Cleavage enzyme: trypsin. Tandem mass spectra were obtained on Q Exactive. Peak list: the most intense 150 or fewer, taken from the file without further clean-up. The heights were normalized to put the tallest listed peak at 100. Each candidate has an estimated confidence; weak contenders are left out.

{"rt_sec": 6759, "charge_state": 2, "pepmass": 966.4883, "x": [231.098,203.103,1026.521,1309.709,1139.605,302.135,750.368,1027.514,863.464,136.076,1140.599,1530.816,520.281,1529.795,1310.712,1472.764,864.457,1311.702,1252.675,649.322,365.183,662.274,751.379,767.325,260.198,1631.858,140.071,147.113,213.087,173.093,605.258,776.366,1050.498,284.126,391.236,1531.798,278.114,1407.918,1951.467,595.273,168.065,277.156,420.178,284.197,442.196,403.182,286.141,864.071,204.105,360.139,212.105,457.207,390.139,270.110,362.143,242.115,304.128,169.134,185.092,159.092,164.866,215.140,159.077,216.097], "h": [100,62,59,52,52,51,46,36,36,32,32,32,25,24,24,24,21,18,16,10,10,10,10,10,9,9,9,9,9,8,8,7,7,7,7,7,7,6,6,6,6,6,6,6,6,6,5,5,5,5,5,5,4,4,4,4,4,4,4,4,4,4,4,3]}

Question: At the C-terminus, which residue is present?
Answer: Lysine [K].

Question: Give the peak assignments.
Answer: y1 +K (147.113), y2 +L (260.198), y3 +M (391.236), y4 +E (520.281), y5 +E (649.322), y6 +T (750.368), y7 +I (863.464), y8 +Y (1026.521), y9 +L (1139.605), y10 +L (1252.675), y11 +G (1309.709), y12 +Y (1472.764), y13 +G (1529.795), b2 +TE (231.098), b3 +A (302.135), b4 +T (403.182), b2-H2O (213.087), b3-H2O (284.126), b5-H2O (442.196), b6-H2O (605.258), b7-H2O (662.274), a2 (203.103), internal TG (159.077), internal AT (173.093), internal IT (215.140), internal LY (277.156), internal GYG (278.114), internal GLL (284.197), internal TEE (360.139), imm. Y (136.076), a2+i (204.105), y9+i (1140.599), y11+i (1310.712)

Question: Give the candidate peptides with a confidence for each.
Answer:
1. TEATGYGLLYITEEMLK, 99%